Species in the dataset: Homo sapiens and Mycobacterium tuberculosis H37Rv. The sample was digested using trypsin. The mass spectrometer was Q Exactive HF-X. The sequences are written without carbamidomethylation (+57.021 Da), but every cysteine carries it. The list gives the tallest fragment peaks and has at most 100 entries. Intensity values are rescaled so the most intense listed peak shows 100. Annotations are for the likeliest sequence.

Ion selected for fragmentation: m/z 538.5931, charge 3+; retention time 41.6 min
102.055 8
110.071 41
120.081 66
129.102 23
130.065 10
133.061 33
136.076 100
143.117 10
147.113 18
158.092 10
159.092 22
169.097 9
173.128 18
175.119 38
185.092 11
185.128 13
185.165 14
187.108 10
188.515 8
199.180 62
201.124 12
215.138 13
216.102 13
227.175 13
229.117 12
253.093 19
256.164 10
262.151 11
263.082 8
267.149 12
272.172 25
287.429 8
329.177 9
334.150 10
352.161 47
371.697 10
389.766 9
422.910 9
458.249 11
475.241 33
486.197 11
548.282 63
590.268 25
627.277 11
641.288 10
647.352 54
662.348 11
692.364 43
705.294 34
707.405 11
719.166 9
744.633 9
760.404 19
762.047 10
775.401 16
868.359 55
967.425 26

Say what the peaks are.
110.071: imm. H; 136.076: imm. Y; 158.092: y1-NH3; 159.092: imm. W; 175.119: y1; 253.093: b2; 334.150: b3-H2O; 352.161: b3; 475.241: y3; 548.282: b5; 590.268: y4; 647.352: b6; 705.294: y5; 868.359: y6; 967.425: y7

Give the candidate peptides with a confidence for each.
HDVPVVVYDDWNR
Reliability: 99%

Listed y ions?
y1, y3, y4, y5, y6 and y7.

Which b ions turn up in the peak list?
b2, b3, b5 and b6.

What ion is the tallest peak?
m/z 136.076 = imm. Y; the immonium ion of tyrosine.

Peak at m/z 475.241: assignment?
m/z 475.241 is due to y3, that is, the last 3 residues (WNR), charge 1+.